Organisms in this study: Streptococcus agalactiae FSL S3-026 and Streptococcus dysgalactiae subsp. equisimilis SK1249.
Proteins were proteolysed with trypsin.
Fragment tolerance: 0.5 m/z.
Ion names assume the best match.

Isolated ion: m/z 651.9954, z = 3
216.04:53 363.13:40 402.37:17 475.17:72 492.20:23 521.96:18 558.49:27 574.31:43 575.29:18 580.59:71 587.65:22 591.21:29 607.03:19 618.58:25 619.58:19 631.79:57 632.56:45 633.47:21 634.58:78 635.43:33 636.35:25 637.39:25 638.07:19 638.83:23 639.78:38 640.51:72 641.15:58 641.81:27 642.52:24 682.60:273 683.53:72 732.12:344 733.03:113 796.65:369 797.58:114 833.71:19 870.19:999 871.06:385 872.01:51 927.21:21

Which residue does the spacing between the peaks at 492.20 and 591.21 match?
The difference is 99.01, which corresponds to valine (V), residue mass 99.07.

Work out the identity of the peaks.
558.49: y10 2+; 631.79: y11 2+ +F; 682.60: y12 2+ +T; 732.12: y13 2+ +V; 796.65: y14 2+ +E; 870.19: y15 2+ +F; 927.21: y16 2+ +N; 216.04: b2 +TN; 363.13: b3 +F; 492.20: b4 +E; 591.21: b5 +V

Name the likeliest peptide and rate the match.
1. TNFEVTFQLANRDEAAK | 0.99

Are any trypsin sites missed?
The peptide has 1, after R12.

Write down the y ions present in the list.
y10, y11, y12, y13, y14, y15 and y16.